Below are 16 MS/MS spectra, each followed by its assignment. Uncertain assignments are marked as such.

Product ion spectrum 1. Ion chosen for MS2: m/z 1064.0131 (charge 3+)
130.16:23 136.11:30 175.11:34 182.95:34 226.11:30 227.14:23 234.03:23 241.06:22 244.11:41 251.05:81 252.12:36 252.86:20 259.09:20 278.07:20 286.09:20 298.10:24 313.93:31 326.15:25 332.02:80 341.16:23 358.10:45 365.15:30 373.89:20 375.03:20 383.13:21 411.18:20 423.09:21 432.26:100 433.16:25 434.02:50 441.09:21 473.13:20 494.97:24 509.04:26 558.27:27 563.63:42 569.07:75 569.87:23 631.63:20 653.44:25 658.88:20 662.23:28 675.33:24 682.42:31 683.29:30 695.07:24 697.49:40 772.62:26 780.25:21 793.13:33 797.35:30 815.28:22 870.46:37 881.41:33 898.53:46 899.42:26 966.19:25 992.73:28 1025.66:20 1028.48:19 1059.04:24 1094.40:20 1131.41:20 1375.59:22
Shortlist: unassigned

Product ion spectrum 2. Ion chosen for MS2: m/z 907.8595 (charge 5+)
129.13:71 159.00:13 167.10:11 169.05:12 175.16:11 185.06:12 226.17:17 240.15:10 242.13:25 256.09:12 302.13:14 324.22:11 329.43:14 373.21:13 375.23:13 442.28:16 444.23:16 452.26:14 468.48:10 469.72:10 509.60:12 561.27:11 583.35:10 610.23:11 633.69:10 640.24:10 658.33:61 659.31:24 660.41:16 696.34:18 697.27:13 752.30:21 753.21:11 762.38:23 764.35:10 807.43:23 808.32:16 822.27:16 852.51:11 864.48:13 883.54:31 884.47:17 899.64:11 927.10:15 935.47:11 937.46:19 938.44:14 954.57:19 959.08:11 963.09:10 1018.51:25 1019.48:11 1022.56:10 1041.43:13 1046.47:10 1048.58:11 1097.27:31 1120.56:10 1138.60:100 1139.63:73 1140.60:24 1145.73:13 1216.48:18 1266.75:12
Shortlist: no peptide assigned

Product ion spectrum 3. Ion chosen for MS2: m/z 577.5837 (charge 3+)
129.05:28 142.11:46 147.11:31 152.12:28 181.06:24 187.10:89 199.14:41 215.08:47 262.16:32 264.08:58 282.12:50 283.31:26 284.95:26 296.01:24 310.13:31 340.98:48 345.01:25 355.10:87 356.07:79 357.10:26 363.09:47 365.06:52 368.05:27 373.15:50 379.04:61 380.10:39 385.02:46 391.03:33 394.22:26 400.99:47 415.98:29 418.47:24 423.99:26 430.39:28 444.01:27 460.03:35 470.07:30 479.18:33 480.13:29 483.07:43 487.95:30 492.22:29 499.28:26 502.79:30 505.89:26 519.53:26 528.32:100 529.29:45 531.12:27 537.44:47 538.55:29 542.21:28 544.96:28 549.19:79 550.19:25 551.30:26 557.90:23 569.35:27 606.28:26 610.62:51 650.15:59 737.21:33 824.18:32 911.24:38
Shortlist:
1) LTPTT[Phospho]PESSSTGTEDK, fair
2) LTPT[Phospho]TPESSSTGTEDK, speculative
3) LT[Phospho]PTTPESSSTGTEDK, speculative
Positional isomers that this scan does not fully resolve.
Organism: Mus musculus
Matched peaks, assuming the first:
- 129.05: y1-H2O
- 147.11: y1
- 187.10: a2
- 215.08: b2
- 262.16: y2
- 391.03: y3
- 492.22: y4
- 531.12: y5-H2O
- 544.96: p-H3PO4^3
- 549.19: y5
- 550.19: y5 isotope
- 569.35: y11^2
- 650.15: y6
- 737.21: y7
- 824.18: y8
- 911.24: y9

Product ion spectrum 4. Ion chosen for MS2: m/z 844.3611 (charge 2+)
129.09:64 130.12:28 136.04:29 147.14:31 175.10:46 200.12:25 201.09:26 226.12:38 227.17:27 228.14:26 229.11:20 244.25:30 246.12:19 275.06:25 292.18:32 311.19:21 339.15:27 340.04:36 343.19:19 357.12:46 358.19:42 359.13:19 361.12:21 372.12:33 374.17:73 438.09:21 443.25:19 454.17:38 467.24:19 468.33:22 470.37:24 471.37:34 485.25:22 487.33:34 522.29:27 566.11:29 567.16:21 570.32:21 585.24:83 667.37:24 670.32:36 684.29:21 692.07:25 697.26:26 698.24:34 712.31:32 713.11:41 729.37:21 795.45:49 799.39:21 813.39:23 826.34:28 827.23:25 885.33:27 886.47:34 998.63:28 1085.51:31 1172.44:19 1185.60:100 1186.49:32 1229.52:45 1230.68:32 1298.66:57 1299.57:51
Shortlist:
1) KYS[Phospho]GSSLSNMGAYSR, good
Monoisotopic mass: 1686.7073 Da | Organism: Mus musculus
Matched peaks:
- 136.04: imm. Y
- 175.10: y1
- 275.06: b2-NH3
- 292.18: b2
- 361.12: b3-H3PO4
- 443.25: y8^2
- 454.17: b9-H3PO4^2
- 585.24: b5-H2O
- 667.37: y6-NH3
- 684.29: y6
- 795.45: p-H3PO4^2
- 885.33: y8
- 998.63: y9
- 1085.51: y10
- 1172.44: y11
- 1229.52: y12
- 1230.68: y12 isotope
- 1298.66: y13-H3PO4
- 1299.57: y13-H3PO4 isotope

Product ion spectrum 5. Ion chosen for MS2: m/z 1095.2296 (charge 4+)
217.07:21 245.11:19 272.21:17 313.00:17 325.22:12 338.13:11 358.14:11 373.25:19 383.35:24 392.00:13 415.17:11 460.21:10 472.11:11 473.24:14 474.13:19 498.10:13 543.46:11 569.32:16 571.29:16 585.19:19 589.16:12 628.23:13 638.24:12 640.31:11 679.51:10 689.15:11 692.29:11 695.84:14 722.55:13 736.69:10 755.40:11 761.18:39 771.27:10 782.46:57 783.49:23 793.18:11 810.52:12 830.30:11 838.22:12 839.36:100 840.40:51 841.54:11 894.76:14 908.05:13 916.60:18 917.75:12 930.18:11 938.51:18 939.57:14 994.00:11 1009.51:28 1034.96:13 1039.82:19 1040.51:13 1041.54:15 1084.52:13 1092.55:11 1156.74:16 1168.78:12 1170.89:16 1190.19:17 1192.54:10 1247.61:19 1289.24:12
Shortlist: no confident match

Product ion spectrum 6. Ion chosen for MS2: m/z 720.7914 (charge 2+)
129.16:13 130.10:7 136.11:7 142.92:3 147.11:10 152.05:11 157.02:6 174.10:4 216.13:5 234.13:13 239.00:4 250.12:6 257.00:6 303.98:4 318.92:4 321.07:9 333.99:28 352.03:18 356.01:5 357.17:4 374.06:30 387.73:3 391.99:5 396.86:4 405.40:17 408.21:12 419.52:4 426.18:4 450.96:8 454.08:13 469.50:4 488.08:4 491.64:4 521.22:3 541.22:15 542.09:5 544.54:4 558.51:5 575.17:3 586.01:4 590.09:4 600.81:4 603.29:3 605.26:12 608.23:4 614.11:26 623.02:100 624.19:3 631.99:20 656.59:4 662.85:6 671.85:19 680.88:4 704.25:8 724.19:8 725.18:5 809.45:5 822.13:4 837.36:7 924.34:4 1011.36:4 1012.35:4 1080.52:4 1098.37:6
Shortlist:
1) RTVS[Phospho]DNS[Phospho]LSSSK, tentative
2) RT[Phospho]VSDNS[Phospho]LSSSK, tentative
Positional isomers that this scan does not fully resolve.
Organism: Mus musculus
Matched peaks, assuming the first:
- 129.16: a1 or y1-H2O
- 147.11: y1
- 216.13: y2-H2O
- 234.13: y2
- 321.07: y3
- 408.21: y4
- 426.18: b4-H3PO4
- 521.22: y5
- 541.22: b5-H3PO4
- 542.09: b5-H3PO4 isotope
- 671.85: p-H3PO4^2
- 704.25: y7-H3PO4
- 822.13: b7-H3PO4

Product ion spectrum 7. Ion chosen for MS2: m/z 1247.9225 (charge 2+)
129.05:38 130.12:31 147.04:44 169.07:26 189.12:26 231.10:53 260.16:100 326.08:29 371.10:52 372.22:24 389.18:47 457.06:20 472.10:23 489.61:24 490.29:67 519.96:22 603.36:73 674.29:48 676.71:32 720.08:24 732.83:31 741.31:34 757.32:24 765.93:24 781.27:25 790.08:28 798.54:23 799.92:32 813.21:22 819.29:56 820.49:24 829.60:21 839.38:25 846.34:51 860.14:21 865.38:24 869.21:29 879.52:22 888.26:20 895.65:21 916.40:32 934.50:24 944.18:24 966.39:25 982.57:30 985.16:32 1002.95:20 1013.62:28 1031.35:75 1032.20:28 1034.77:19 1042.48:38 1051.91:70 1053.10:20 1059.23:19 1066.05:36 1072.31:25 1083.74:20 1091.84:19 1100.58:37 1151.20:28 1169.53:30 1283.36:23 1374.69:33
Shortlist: no reliable match

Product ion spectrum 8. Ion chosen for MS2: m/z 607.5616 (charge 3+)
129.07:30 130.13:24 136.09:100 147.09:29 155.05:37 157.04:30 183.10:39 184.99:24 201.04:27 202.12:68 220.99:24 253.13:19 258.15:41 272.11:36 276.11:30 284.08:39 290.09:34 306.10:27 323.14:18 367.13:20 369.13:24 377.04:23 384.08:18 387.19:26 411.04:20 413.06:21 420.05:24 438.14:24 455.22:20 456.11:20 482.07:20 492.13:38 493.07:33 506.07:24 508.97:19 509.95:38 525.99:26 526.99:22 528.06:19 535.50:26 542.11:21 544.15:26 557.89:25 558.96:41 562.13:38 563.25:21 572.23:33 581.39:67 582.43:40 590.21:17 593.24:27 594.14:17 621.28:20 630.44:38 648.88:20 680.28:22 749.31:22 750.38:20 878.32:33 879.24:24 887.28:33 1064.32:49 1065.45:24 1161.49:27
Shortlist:
1) SNSSDAPGEES[Phospho]SSETEK, fair
2) SNSSDAPGEESS[Phospho]SETEK, speculative
Positional isomers that this scan does not fully resolve.
Organism: Mus musculus
Matched peaks, assuming the first:
- 129.07: y1-H2O
- 147.09: y1
- 184.99: b2-NH3
- 202.12: b2
- 276.11: y2
- 377.04: y3
- 506.07: y4
- 544.15: b6-H2O or y9-H2O^2
- 562.13: b6
- 581.39: y11-H3PO4^2 or y10^2
- 593.24: y5
- 630.44: y11^2
- 680.28: y6
- 749.31: y7-H3PO4
- 1161.49: y11-H3PO4

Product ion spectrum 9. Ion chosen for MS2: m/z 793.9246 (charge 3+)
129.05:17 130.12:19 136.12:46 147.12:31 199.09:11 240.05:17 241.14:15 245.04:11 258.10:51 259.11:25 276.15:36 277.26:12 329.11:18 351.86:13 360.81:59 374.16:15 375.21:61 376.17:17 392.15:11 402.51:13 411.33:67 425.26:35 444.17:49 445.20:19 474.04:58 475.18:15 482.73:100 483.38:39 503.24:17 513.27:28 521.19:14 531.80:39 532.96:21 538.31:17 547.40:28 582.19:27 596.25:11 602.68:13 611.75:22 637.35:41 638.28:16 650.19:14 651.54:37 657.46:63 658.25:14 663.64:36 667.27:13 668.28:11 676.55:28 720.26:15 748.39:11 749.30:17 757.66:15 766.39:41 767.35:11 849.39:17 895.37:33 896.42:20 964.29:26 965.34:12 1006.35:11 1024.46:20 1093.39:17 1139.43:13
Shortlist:
1) RTADS[Phospho]S[Phospho]S[Phospho]S[Phospho]EDEEEYVVEK, good
Monoisotopic mass: 2378.7519 Da | Organism: Mus musculus
Matched peaks:
- 129.05: a1 or y1-H2O
- 136.12: imm. Y
- 147.12: y1
- 240.05: b2-H2O
- 258.10: b2
- 276.15: y2
- 329.11: b3
- 375.21: y3
- 376.17: y3 isotope
- 444.17: b4
- 445.20: b4 isotope
- 513.27: b5-H3PO4
- 637.35: y5
- 638.28: y5 isotope
- 748.39: y6-H2O
- 766.39: y6
- 767.35: y6 isotope
- 895.37: y7
- 896.42: y7 isotope
- 1024.46: y8
- 1139.43: y9

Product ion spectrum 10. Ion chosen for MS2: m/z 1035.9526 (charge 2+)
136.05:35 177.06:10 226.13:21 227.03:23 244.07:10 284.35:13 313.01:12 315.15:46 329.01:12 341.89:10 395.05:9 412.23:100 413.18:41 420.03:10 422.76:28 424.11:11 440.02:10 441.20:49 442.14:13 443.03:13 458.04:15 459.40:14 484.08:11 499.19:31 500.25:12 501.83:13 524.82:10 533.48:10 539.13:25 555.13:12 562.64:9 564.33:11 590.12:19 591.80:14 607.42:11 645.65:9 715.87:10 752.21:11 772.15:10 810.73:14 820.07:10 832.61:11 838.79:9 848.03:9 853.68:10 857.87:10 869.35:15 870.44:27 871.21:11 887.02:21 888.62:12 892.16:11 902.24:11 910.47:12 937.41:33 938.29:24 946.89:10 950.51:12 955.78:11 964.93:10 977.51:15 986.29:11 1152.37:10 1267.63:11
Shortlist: no peptide assigned

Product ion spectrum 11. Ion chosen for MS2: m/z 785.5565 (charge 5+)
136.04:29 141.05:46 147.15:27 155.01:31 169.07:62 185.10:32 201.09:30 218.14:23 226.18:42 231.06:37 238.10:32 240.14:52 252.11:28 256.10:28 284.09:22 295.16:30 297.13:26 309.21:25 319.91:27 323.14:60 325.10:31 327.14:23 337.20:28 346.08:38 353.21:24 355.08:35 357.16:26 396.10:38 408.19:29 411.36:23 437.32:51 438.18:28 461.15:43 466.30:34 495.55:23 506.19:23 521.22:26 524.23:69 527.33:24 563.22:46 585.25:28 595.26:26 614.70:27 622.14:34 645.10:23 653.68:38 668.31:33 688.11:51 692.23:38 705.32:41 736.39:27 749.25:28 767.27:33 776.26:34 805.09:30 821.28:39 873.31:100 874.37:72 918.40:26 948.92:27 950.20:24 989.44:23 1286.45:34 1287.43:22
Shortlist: unidentified

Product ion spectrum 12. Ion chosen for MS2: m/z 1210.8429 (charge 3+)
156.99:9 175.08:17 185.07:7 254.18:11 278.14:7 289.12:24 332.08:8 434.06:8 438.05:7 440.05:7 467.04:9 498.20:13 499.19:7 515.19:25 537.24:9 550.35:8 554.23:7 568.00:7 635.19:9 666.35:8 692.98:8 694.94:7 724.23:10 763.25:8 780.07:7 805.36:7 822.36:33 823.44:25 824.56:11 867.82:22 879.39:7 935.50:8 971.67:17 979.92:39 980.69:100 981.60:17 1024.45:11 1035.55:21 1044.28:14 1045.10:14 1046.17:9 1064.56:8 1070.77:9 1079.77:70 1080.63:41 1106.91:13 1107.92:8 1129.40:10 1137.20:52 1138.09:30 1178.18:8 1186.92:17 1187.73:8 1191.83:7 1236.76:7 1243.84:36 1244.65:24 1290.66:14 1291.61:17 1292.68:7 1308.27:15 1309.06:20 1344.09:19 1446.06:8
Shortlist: none found

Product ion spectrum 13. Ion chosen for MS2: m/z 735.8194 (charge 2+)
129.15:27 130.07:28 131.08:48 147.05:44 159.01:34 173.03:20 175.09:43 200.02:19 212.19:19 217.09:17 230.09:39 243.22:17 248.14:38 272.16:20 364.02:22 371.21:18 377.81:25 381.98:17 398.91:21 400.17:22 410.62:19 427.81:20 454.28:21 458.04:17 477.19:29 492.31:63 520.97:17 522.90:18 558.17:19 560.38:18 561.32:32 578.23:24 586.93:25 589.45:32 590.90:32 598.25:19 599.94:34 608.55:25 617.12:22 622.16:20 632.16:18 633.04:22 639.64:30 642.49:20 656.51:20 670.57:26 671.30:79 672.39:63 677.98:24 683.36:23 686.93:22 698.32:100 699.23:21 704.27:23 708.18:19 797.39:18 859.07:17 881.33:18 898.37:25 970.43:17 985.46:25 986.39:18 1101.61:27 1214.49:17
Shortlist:
1) SANDSTVHS[Phospho]PFTK, firm
Monoisotopic mass: 1469.6188 Da | Organism: Mus musculus
Matched peaks:
- 129.15: y1-H2O
- 130.07: y1-NH3
- 131.08: a2
- 147.05: y1
- 159.01: b2
- 248.14: y2
- 371.21: b4-NH3
- 398.91: y6^2
- 458.04: b5-NH3
- 492.31: y4
- 558.17: b6-H2O
- 561.32: y5-H3PO4
- 599.94: y10^2
- 686.93: p-H3PO4^2
- 698.32: y6-H3PO4
- 699.23: y6-H3PO4 isotope
- 797.39: y7-H3PO4
- 881.33: b9-H3PO4
- 898.37: y8-H3PO4
- 985.46: y9-H3PO4
- 986.39: y9-H3PO4 isotope
- 1214.49: y11-H3PO4

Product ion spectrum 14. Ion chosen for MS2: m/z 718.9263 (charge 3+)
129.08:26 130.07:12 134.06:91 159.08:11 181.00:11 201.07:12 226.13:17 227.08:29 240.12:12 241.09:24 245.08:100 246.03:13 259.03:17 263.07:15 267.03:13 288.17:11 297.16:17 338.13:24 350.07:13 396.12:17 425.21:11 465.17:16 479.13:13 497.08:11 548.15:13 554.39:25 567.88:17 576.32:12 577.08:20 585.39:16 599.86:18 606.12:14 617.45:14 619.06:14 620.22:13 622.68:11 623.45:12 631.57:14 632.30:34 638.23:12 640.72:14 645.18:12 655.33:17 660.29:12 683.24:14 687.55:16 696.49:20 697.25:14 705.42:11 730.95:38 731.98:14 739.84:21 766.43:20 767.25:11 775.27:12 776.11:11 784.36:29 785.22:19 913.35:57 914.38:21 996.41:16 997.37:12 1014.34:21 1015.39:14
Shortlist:
1) KPAQETEETS[Phospho]SQES[Phospho]AEED, tentative
2) KPAQETEETSS[Phospho]QES[Phospho]AEED, speculative
3) KPAQETEETS[Phospho]S[Phospho]QESAEED, speculative
Positional isomers that this scan does not fully resolve.
Organism: Mus musculus
Matched peaks, assuming the first:
- 134.06: y1
- 226.13: b2
- 245.08: y2-H2O
- 263.07: y2
- 297.16: b3
- 425.21: b4
- 655.33: b6
- 784.36: b7
- 913.35: b8
- 914.38: b8 isotope
- 996.41: b9-H2O
- 997.37: b9-H2O isotope

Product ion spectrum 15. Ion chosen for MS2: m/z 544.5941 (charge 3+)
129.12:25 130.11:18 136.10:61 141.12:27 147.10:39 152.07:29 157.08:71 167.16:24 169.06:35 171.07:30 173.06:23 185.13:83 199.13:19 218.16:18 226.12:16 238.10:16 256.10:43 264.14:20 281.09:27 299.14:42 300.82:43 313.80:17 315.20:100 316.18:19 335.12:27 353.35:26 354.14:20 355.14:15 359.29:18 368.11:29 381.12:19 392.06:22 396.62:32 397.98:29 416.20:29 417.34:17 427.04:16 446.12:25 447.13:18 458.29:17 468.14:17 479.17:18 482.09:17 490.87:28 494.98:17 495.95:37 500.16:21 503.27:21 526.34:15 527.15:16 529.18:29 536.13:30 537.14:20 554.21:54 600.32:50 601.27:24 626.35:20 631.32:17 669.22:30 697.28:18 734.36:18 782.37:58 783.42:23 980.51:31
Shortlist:
1) SPAPSNPTLS[Phospho]PSTPAK, firm
Monoisotopic mass: 1630.7604 Da | Organism: Mus musculus
Matched peaks:
- 129.12: y1-H2O
- 147.10: y1
- 157.08: a2
- 185.13: b2
- 218.16: y2
- 238.10: b3-H2O
- 256.10: b3
- 300.82: y6^2
- 315.20: y3
- 335.12: b4-H2O or y7-H3PO4^2
- 416.20: y4
- 490.87: y10-H3PO4^2
- 503.27: y5
- 554.21: b6
- 600.32: y6
- 601.27: y6 isotope
- 734.36: b8-H2O or b15-H2O^2

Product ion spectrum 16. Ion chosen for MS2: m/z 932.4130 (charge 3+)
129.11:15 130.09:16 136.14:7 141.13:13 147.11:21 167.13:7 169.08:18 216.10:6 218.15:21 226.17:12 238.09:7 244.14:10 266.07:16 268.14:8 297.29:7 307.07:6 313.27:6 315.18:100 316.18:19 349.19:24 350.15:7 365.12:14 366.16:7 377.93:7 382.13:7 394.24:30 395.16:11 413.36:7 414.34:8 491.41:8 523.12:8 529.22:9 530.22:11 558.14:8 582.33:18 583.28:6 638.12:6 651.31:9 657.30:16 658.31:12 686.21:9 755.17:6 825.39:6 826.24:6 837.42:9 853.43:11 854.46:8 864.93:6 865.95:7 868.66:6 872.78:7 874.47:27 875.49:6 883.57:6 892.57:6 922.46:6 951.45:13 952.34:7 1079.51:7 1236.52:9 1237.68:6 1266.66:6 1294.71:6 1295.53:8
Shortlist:
1) KPPAPPS[Phospho]PVQSQS[Phospho]PSTNWS[Phospho]PAVPAK, tentative
2) KPPAPPS[Phospho]PVQSQSPS[Phospho]TNWS[Phospho]PAVPAK, speculative
3) KPPAPPS[Phospho]PVQSQSPST[Phospho]NWS[Phospho]PAVPAK, speculative
4) KPPAPPS[Phospho]PVQS[Phospho]QSPSTNWS[Phospho]PAVPAK, speculative
Positional isomers that this scan does not fully resolve.
Organism: Mus musculus
Matched peaks, assuming the first:
- 129.11: y1-H2O
- 130.09: y1-NH3
- 147.11: y1
- 218.15: y2
- 226.17: b2
- 315.18: y3
- 377.93: b8-H3PO4^2
- 394.24: b4
- 395.16: b4 isotope
- 414.34: y4
- 582.33: y6
- 583.28: y6 isotope
- 651.31: y7-H3PO4
- 657.30: b7-H3PO4
- 837.42: y8-H3PO4
- 853.43: b9-H3PO4
- 854.46: b9-H3PO4 isotope
- 864.93: b16-H2O^2
- 951.45: b9 or y9-H3PO4
- 1079.51: b10
- 1294.71: b12

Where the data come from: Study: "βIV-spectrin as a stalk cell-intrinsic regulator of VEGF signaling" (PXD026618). The sample is from Mus musculus. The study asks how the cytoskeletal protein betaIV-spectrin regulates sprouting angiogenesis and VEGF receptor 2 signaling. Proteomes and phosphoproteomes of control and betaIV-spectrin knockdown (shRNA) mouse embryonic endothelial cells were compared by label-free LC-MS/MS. The instrument used was Orbitrap Fusion Lumos. Fragment masses are of low resolution, good to about 0.5 m/z.